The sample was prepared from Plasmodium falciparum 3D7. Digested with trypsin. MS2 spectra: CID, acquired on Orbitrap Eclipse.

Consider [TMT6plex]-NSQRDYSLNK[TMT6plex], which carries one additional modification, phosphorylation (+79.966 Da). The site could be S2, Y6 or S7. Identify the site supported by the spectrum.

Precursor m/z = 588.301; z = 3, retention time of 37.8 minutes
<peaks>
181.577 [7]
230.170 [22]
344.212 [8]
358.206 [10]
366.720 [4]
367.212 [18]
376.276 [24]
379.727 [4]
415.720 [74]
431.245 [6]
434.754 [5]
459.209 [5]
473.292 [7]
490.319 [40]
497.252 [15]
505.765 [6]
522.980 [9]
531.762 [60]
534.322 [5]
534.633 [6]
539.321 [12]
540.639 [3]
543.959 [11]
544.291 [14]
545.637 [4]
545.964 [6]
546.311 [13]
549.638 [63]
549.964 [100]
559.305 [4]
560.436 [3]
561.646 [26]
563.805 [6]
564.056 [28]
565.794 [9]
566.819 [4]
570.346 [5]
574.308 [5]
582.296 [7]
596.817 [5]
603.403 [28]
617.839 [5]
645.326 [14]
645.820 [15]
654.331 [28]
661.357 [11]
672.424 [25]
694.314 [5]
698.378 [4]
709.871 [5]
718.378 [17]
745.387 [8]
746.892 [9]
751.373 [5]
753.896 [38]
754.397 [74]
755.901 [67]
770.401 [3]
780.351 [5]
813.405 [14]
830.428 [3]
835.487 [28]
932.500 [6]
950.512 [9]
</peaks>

Position of the modification: S7. Written out: [TMT6plex]-NSQRDYS[Phospho]LNK[TMT6plex]. The ion evidence from b6++ at 497.252 and y4 at 770.401 matches a modified S7 and not a modification on Y6. It is S7, and not S2, that fits b4++ at 358.206, b5++ at 415.720 and b6++ at 497.252.

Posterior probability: 99%
Peak assignments: 230.170 is whole tag | 344.212 is b1 | 358.206 is b4++ | 376.276 is y1 | 415.720 is b5++ | 431.245 is b2 | 473.292 is y2-NH3 | 490.319 is y2 | 497.252 is b6++ | 531.762 is b7-H3PO4++ | 559.305 is b3 | 582.296 is precursor-H2O+++ | 603.403 is y3 | 617.839 is y8-H3PO4++ | 645.326 is b9-H3PO4++ | 661.357 is y9-H3PO4++ | 672.424 is y4-H3PO4 | 694.314 is b9++ | 698.378 is b4-NH3 | 770.401 is y4 | 813.405 is b5-NH3 | 830.428 is b5 | 835.487 is y5-H3PO4 | 950.512 is y6-H3PO4